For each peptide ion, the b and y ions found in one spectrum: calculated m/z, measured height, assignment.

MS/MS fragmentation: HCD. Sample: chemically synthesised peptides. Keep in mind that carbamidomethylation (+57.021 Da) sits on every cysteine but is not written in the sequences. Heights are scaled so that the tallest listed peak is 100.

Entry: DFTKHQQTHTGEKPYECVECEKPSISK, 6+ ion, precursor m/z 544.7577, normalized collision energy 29
• peak 147.113 I=32 [y1]
• peak 234.145 I=31 [y2]
• peak 263.103 I=24 [b2]
• peak 266.160 I=23 [y5++]
• peak 315.156 I=6 [b5++]
• peak 330.208 I=8 [y6++]
• peak 347.229 I=5 [y3]
• peak 359.846 I=5 [y9+++]
• peak 434.261 I=9 [y4]
• peak 443.214 I=5 [b7++]
• peak 446.213 I=5 [y11+++]
• peak 474.745 I=41 [y8++]
• peak 492.245 I=5 [b4]
• peak 531.314 I=100 [y5]
• peak 539.266 I=80 [y9++]
• peak 562.268 I=22 [b9++]
• peak 575.932 I=12 [y14+++]
• peak 588.800 I=15 [y10++]
• peak 600.288 I=11 [b15+++]
• peak 629.304 I=18 [b5]
• peak 643.303 I=12 [b16+++]
• peak 659.409 I=11 [y6]
• peak 668.815 I=27 [y11++]
• peak 680.652 I=16 [y17+++]
• peak 696.646 I=20 [b17+++]
• peak 714.334 I=23 [y18+++]
• peak 733.337 I=14 [y12++]
• peak 772.683 I=13 [b19+++]
• peak 863.395 I=20 [y14++]

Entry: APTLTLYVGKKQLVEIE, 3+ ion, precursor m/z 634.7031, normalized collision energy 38
• peak 148.060 I=100 [y1]
• peak 169.097 I=59 [b2]
• peak 261.145 I=51 [y2]
• peak 270.145 I=32 [b3]
• peak 383.229 I=6 [b4]
• peak 484.277 I=8 [b5]
• peak 597.361 I=5 [b6]
• peak 602.340 I=3 [y5]
• peak 653.374 I=3 [y11++]
• peak 707.427 I=4 [b13++]
• peak 730.398 I=4 [y6]
• peak 760.424 I=7 [b7]
• peak 760.440 I=7 [y13++]
• peak 858.493 I=4 [y7]
• peak 867.506 I=3 [y15++]
• peak 1043.609 I=10 [y9]
• peak 1044.609 I=6 [b10]
• peak 1142.678 I=8 [y10]
• peak 1305.741 I=2 [y11]

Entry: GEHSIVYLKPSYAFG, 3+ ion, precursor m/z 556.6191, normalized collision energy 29
• peak 187.071 I=8 [b2]
• peak 223.108 I=100 [y2]
• peak 324.130 I=13 [b3]
• peak 411.162 I=23 [b4]
• peak 524.246 I=26 [b5]
• peak 606.325 I=12 [b11++]
• peak 623.315 I=51 [b6]
• peak 687.856 I=16 [b12++]
• peak 723.375 I=60 [b13++]
• peak 769.388 I=6 [y7]
• peak 786.378 I=35 [b7]
• peak 882.472 I=6 [y8]
• peak 899.462 I=61 [b8]
• peak 1027.557 I=9 [b9]

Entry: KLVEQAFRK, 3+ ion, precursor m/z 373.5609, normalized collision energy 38
• peak 147.113 I=60 [y1]
• peak 225.645 I=7 [y3++]
• peak 242.186 I=22 [b2]
• peak 261.163 I=8 [y4++]
• peak 303.214 I=39 [y2]
• peak 341.255 I=33 [b3]
• peak 450.282 I=99 [y3]
• peak 470.297 I=17 [b4]
• peak 521.319 I=100 [y4]
• peak 649.378 I=59 [y5]
• peak 778.421 I=73 [y6]
• peak 877.489 I=20 [y7]

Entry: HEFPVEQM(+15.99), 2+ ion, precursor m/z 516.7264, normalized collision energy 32
• peak 166.053 I=100 [y1]
• peak 256.119 I=7 [b4++]
• peak 267.109 I=57 [b2]
• peak 294.112 I=15 [y2]
• peak 305.653 I=2 [b5++]
• peak 370.174 I=2 [b6++]
• peak 414.177 I=87 [b3]
• peak 423.154 I=2 [y3]
• peak 511.230 I=10 [b4]
• peak 522.223 I=1 [y4]
• peak 610.298 I=48 [b5]
• peak 619.276 I=4 [y5]
• peak 739.341 I=32 [b6]
• peak 867.400 I=13 [b7]

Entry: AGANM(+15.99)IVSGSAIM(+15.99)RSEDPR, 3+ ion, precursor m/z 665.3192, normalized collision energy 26
• peak 129.066 I=1 [b2]
• peak 175.119 I=1 [y1]
• peak 200.103 I=1 [b3]
• peak 272.172 I=100 [y2]
• peak 314.146 I=2 [b4]
• peak 461.181 I=5 [b5]
• peak 574.265 I=5 [b6]
• peak 617.796 I=5 [y11++]
• peak 661.312 I=14 [y12++]
• peak 673.334 I=4 [b7]
• peak 710.846 I=23 [y13++]
• peak 760.366 I=2 [b8]
• peak 767.388 I=14 [y14++]
• peak 840.906 I=4 [y15++]
• peak 861.893 I=33 [b17++]
• peak 897.927 I=3 [y16++]
• peak 906.410 I=2 [y7]

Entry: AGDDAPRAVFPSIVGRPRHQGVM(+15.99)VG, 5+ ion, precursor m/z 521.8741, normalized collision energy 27
• peak 129.066 I=77 [b2]
• peak 175.108 I=100 [y2]
• peak 244.093 I=36 [b3]
• peak 359.120 I=21 [b4]
• peak 377.678 I=19 [b8++]
• peak 427.212 I=34 [b9++]
• peak 430.157 I=14 [b5]
• peak 474.598 I=20 [y13+++]
• peak 500.746 I=30 [b10++]
• peak 535.960 I=50 [y15+++]
• peak 576.806 I=18 [y10++]
• peak 584.982 I=17 [y16+++]
• peak 654.851 I=35 [y12++]
• peak 711.393 I=39 [y13++]
• peak 726.069 I=17 [y20+++]
• peak 754.909 I=30 [y14++]
• peak 803.436 I=57 [y15++]
• peak 853.416 I=47 [b9]
• peak 1000.485 I=37 [b10]

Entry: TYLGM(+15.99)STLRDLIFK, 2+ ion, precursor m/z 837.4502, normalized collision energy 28
• peak 147.113 I=31 [y1]
• peak 265.118 I=36 [b2]
• peak 294.181 I=100 [y2]
• peak 378.202 I=6 [b3]
• peak 407.265 I=15 [y3]
• peak 435.224 I=2 [b4]
• peak 520.349 I=20 [y4]
• peak 577.779 I=11 [b10++]
• peak 634.321 I=10 [b11++]
• peak 635.376 I=3 [y5]
• peak 648.853 I=12 [y11++]
• peak 690.863 I=3 [b12++]
• peak 705.395 I=26 [y12++]
• peak 786.926 I=3 [y13++]
• peak 791.477 I=6 [y6]
• peak 904.561 I=2 [y7]
• peak 1005.609 I=6 [y8]
• peak 1092.641 I=10 [y9]
• peak 1154.551 I=16 [b10]
• peak 1267.635 I=14 [b11]
• peak 1296.698 I=12 [y11]
• peak 1380.719 I=36 [b12]
• peak 1409.782 I=5 [y12]
• peak 1527.788 I=10 [b13]

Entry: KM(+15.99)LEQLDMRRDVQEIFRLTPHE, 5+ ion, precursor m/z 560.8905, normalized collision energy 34
• peak 148.060 I=100 [y1]
• peak 195.114 I=10 [b3++]
• peak 276.138 I=4 [b2]
• peak 285.119 I=22 [y2]
• peak 323.665 I=1 [b5++]
• peak 382.172 I=16 [y3]
• peak 389.222 I=3 [b3]
• peak 439.897 I=1 [b10+++]
• peak 450.240 I=10 [y7++]
• peak 456.914 I=5 [y11+++]
• peak 478.239 I=19 [b11+++]
• peak 506.782 I=7 [y8++]
• peak 511.262 I=1 [b12+++]
• peak 518.264 I=7 [b4]
• peak 547.290 I=4 [y13+++]
• peak 571.304 I=8 [y9++]
• peak 596.963 I=5 [b14+++]
• peak 635.333 I=7 [y10++]
• peak 643.004 I=6 [y15+++]
• peak 646.323 I=13 [b5]
• peak 681.346 I=3 [y16+++]
• peak 684.867 I=9 [y11++]
• peak 719.041 I=3 [y17+++]
• peak 761.727 I=3 [y18+++]
• peak 804.741 I=3 [y19+++]
• peak 807.091 I=2 [b19+++]
• peak 842.436 I=3 [y20+++]
• peak 874.434 I=10 [b7]

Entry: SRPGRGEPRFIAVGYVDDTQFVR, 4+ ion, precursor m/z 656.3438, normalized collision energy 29
• peak 175.119 I=40 [y1]
• peak 244.140 I=3 [b2]
• peak 274.187 I=8 [y2]
• peak 277.662 I=5 [b5++]
• peak 370.694 I=23 [b7++]
• peak 421.256 I=17 [y3]
• peak 475.269 I=23 [b13+++]
• peak 490.246 I=4 [y8++]
• peak 494.276 I=18 [b14+++]
• peak 548.630 I=48 [b15+++]
• peak 549.314 I=24 [y4]
• peak 581.653 I=56 [b16+++]
• peak 619.995 I=53 [b17+++]
• peak 627.347 I=6 [b11++]
• peak 628.332 I=5 [y16+++]
• peak 650.362 I=100 [y5]
• peak 658.338 I=72 [b18+++]
• peak 662.865 I=9 [b12++]
• peak 692.020 I=9 [b19+++]
• peak 712.399 I=14 [b13++]
• peak 734.707 I=12 [b20+++]
• peak 740.910 I=25 [b14++]
• peak 765.389 I=34 [y6]
• peak 783.729 I=5 [b21+++]
• peak 793.745 I=11 [y21+++]
• peak 822.442 I=31 [b15++]
• peak 880.416 I=67 [y7]
• peak 941.994 I=12 [y16++]
• peak 979.484 I=19 [y8]
• peak 1199.569 I=5 [y10]

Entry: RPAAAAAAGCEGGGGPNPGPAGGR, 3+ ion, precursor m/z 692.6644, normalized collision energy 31
• peak 175.119 I=7 [y1]
• peak 229.130 I=9 [y5++]
• peak 232.140 I=2 [y2]
• peak 289.162 I=13 [y3]
• peak 305.177 I=5 [b7++]
• peak 306.167 I=39 [y7++]
• peak 340.696 I=11 [b8++]
• peak 369.206 I=7 [b9++]
• peak 411.714 I=16 [y9++]
• peak 440.225 I=7 [y10++]
• peak 449.222 I=4 [b10++]
• peak 457.252 I=26 [y5]
• peak 468.736 I=5 [y11++]
• peak 497.247 I=4 [y12++]
• peak 513.743 I=5 [b11++]
• peak 514.273 I=18 [y6]
• peak 525.757 I=4 [y13++]
• peak 538.310 I=10 [b6]
• peak 542.254 I=4 [b12++]
• peak 570.764 I=5 [b13++]
• peak 590.279 I=5 [y14++]
• peak 609.347 I=24 [b7]
• peak 611.326 I=100 [y7]
• peak 627.786 I=4 [b15++]
• peak 670.294 I=4 [y15++]
• peak 680.384 I=21 [b8]
• peak 725.369 I=6 [y8]
• peak 733.334 I=5 [b17++]
• peak 734.323 I=3 [y17++]
• peak 737.405 I=28 [b9]
• peak 822.422 I=29 [y9]
• peak 879.443 I=11 [y10]
• peak 897.436 I=13 [b10]
• peak 936.465 I=13 [y11]
• peak 993.486 I=15 [y12]
• peak 1026.479 I=14 [b11]
• peak 1050.508 I=23 [y13]
• peak 1083.500 I=6 [b12]
• peak 1140.521 I=7 [b13]
• peak 1179.550 I=10 [y14]
• peak 1197.543 I=12 [b14]
• peak 1254.564 I=20 [b15]
• peak 1465.660 I=13 [b17]
• peak 1467.639 I=4 [y17]

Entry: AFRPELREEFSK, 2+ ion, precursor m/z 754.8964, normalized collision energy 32
• peak 147.113 I=20 [y1]
• peak 219.113 I=15 [b2]
• peak 234.145 I=22 [y2]
• peak 375.214 I=75 [b3]
• peak 564.793 I=51 [b9++]
• peak 601.309 I=41 [b5]
• peak 681.844 I=25 [b11++]
• peak 908.484 I=23 [y7]
• peak 1134.579 I=100 [y9]

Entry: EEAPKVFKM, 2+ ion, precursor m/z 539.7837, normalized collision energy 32
• peak 150.058 I=86 [y1]
• peak 259.092 I=96 [b2]
• peak 278.153 I=44 [y2]
• peak 326.696 I=3 [y5++]
• peak 330.130 I=10 [b3]
• peak 375.223 I=48 [y6++]
• peak 410.741 I=42 [y7++]
• peak 425.222 I=29 [y3]
• peak 465.258 I=25 [b8++]
• peak 475.262 I=3 [y8++]
• peak 524.290 I=18 [y4]
• peak 652.385 I=22 [y5]
• peak 654.346 I=18 [b6]
• peak 749.438 I=100 [y6]
• peak 801.414 I=24 [b7]
• peak 820.475 I=47 [y7]
• peak 929.509 I=18 [b8]

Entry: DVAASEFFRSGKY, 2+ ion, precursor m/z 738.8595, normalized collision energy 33
• peak 182.081 I=4 [y1]
• peak 215.103 I=100 [b2]
• peak 286.140 I=90 [b3]
• peak 310.176 I=5 [y2]
• peak 357.177 I=19 [b4]
• peak 367.198 I=2 [y3]
• peak 379.203 I=1 [y6++]
• peak 444.209 I=3 [b5]
• peak 452.737 I=3 [y7++]
• peak 454.230 I=4 [y4]
• peak 517.259 I=3 [y8++]
• peak 560.775 I=13 [y9++]
• peak 573.251 I=2 [b6]
• peak 596.293 I=12 [y10++]
• peak 610.331 I=11 [y5]
• peak 631.812 I=20 [y11++]
• peak 648.323 I=1 [b12++]
• peak 681.346 I=2 [y12++]
• peak 720.320 I=1 [b7]
• peak 757.399 I=18 [y6]
• peak 904.468 I=26 [y7]
• peak 1023.489 I=2 [b9]
• peak 1033.510 I=19 [y8]
• peak 1110.521 I=1 [b10]
• peak 1120.542 I=45 [y9]
• peak 1167.543 I=2 [b11]
• peak 1191.579 I=25 [y10]
• peak 1262.616 I=20 [y11]
• peak 1295.638 I=1 [b12]